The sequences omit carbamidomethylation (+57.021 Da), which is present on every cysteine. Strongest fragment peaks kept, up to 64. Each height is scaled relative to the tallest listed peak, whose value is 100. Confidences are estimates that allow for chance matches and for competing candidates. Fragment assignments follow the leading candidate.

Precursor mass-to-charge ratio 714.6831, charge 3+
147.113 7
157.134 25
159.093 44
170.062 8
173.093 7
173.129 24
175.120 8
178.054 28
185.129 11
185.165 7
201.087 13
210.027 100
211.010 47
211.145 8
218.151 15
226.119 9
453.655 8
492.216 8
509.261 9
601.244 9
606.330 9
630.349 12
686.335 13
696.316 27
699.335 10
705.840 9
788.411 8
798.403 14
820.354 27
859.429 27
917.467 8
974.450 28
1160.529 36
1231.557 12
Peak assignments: y1 at 147.113 | a2 at 157.134 | W immonium at 159.093 | b2 at 185.129 | y2 at 218.151 | y6 at 630.349 | b8 at 699.335 | b9 at 798.403 | y9 at 974.450 | y10 at 1160.529 | y11 at 1231.557
Top hit: ALAEGGAEVLAWDDNPESVAK (very high)
PTMs: none; Molecular formula: C93H144N24O34; Monoisotopic mass: 2141.0277 Da; Mass error: -0.1 ppm; Share of listed intensity explained: 34%; Residues whose order the peaks leave open: A1-L2, A3-E8, D13-N15, P16-V19

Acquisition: Cleavage enzyme: trypsin. Note that the instrument was Q Exactive.